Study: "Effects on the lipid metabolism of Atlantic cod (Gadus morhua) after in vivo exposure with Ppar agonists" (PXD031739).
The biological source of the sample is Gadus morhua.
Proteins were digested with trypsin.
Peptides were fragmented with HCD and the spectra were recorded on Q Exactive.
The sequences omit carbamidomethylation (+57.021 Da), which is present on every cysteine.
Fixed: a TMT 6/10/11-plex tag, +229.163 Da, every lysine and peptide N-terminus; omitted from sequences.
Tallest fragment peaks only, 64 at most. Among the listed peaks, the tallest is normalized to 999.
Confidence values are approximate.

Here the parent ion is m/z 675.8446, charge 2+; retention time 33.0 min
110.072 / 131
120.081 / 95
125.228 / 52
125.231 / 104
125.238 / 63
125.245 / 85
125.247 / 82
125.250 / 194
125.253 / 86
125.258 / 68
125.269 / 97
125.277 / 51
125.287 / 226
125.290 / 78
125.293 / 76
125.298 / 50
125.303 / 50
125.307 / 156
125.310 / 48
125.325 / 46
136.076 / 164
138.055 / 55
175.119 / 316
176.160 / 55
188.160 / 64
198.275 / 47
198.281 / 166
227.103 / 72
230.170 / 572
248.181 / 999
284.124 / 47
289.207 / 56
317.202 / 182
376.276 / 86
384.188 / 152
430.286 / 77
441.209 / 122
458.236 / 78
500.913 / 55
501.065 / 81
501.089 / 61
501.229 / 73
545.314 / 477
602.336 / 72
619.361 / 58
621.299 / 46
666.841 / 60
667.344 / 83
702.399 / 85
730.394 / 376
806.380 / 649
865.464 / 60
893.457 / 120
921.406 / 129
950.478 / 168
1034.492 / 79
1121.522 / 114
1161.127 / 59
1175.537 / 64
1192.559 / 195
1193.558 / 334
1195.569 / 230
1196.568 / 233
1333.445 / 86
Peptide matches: {"SLDGQYGPER": 0.99}
Molecular formula: C55[13C]4H92N15[15N]O20; Error: -2.4 ppm; Matched intensity: 45%; Bond coverage: 8 of 9; Taxon: Gadus morhua; Neutral mass: 1349.675 Da; Order not shown by the fragments: P8-E9
Ions assigned:
110.072 / 131 <?>
120.081 / 95 <?>
125.228 / 52 <?>
125.231 / 104 <?>
125.238 / 63 <?>
125.245 / 85 <?>
125.247 / 82 <?>
125.250 / 194 <?>
125.253 / 86 <?>
125.258 / 68 <?>
125.269 / 97 <?>
125.277 / 51 <?>
125.287 / 226 <?>
125.290 / 78 <?>
125.293 / 76 <?>
125.298 / 50 <?>
125.303 / 50 <?>
125.307 / 156 <?>
125.310 / 48 <?>
125.325 / 46 <?>
136.076 / 164 <Y immonium>
138.055 / 55 <?>
175.119 / 316 <y1>
176.160 / 55 <?>
188.160 / 64 <?>
198.275 / 47 <?>
198.281 / 166 <?>
227.103 / 72 <?>
230.170 / 572 <cleaved tag>
248.181 / 999 <?>
284.124 / 47 <internal GPE>
289.207 / 56 <a1>
317.202 / 182 <b1>
376.276 / 86 <?>
384.188 / 152 <y3-NH3>
430.286 / 77 <b2>
441.209 / 122 <y4-NH3>
458.236 / 78 <y4>
500.913 / 55 <?>
501.065 / 81 <?>
501.089 / 61 <?>
501.229 / 73 <?>
545.314 / 477 <b3>
602.336 / 72 <b4>
619.361 / 58 <?>
621.299 / 46 <y5>
666.841 / 60 <precursor-H2O(2+)>
667.344 / 83 <precursor-H2O(2+) 13C>
702.399 / 85 <a5>
730.394 / 376 <b5>
806.380 / 649 <y7>
865.464 / 60 <a6>
893.457 / 120 <b6>
921.406 / 129 <y8>
950.478 / 168 <b7>
1034.492 / 79 <y9>
1121.522 / 114 <?>
1161.127 / 59 <?>
1175.537 / 64 <?>
1192.559 / 195 <?>
1193.558 / 334 <?>
1195.569 / 230 <?>
1196.568 / 233 <?>
1333.445 / 86 <?>